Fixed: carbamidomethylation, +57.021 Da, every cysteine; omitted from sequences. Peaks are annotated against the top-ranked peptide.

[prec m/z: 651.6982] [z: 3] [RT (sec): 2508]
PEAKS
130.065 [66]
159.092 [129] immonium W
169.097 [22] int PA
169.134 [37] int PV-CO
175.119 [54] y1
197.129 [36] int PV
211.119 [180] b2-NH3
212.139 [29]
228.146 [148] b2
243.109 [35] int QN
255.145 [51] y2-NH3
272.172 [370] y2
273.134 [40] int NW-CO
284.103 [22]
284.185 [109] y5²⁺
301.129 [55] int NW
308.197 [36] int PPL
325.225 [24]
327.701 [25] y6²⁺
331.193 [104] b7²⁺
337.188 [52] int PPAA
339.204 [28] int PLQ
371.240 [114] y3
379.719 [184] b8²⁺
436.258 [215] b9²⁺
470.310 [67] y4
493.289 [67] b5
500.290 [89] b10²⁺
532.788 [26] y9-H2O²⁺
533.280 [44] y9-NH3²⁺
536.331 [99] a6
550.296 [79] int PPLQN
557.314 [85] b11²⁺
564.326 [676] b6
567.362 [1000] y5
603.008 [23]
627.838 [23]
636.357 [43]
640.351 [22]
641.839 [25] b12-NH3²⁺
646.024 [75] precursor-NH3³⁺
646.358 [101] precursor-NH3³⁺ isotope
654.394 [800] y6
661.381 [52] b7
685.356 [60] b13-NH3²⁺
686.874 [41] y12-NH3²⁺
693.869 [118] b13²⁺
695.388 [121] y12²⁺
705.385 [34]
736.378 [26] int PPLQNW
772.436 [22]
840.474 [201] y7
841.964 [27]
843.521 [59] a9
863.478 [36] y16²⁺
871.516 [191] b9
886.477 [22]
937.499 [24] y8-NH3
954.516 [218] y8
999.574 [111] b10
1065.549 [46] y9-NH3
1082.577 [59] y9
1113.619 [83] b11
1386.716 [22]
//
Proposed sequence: ARPPAAPPLQNWSPVVPR [confident]
Calculated monoisotopic mass: 1952.0744 Da
Matched intensity: 95%
Bonds covered: 14 of 17
Source protein: KN motif and ankyrin repeat domain-containing protein 4 (KANK4, Q5T7N3)
Position in protein: 80-97

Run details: Source species: Homo sapiens. Frag. method: HCD.